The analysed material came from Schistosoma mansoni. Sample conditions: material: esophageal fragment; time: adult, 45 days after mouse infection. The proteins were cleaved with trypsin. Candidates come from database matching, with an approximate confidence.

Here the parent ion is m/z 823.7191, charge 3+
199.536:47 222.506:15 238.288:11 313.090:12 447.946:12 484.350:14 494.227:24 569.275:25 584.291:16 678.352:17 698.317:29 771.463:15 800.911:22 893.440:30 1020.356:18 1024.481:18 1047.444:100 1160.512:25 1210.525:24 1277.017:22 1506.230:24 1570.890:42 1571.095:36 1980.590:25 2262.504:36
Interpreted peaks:
y4+: 494.227
b5+: 569.275
y6+: 678.352
b6+: 698.317
y8+: 893.440
y9+: 1024.481
b9+: 1047.444
Candidate peptides:
#1 C[+39.9949]PTKVEFSDLVDAMNTALSMEK, probability 0.35